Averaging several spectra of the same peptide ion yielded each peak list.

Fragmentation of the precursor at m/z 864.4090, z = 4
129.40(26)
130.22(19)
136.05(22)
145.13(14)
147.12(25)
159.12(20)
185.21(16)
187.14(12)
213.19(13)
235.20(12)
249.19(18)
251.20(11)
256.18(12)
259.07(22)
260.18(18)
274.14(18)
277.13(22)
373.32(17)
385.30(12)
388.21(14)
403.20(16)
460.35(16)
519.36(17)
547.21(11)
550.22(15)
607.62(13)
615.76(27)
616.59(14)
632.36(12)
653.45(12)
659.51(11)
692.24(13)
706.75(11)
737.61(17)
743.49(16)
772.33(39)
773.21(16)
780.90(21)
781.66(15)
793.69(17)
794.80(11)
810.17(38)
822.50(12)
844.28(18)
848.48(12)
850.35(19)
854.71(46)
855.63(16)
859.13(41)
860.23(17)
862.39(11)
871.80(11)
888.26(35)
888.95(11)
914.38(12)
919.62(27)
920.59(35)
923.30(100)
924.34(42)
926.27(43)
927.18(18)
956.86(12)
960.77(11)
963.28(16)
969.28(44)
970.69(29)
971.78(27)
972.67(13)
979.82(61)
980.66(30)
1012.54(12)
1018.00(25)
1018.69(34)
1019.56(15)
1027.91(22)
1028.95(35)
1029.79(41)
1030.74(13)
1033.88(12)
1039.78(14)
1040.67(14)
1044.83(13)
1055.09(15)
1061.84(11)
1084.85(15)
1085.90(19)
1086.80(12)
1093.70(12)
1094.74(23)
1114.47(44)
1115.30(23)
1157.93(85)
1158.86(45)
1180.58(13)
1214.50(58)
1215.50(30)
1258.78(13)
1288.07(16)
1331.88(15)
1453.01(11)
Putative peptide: SGEEM(ox)EN(deam)SFLSGLVLHFSRPSDVPSC(cam)SDLIK, high
Elemental formula: C148H232N38O53S2; Theoretical neutral mass: 3453.6068 Da; Share of listed intensity explained: 43%; Bond coverage: 21 of 30
Ions assigned: b2 (145.13) | y1 (147.12) | b3-H2O (256.18) | b3 (274.14) | y3 (373.32) | b4 (403.20) | y8++ (460.35) | b5 (550.22) | y12++ (659.51) | y21+++ (772.33) | y22+++ (810.17) | y7 (822.50) | y15++ (854.71) | y23+++ (859.13) | y24+++ (888.26) | y8 (919.62) | y16++ (923.30) | y25+++ (926.27) | y26+++ (969.28) | y17++ (979.82) | y9 (1018.69) | y9 M+1 (1019.56) | y18++ (1028.95) | y19++ (1085.90) | y20++ (1114.47) | y21++ (1157.93) | y22++ (1214.50) | y23++ (1288.07)

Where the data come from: Species: Zea mays. The fragments were produced by HCD. Low-resolution MS/MS; allow 0.5 m/z on fragment masses.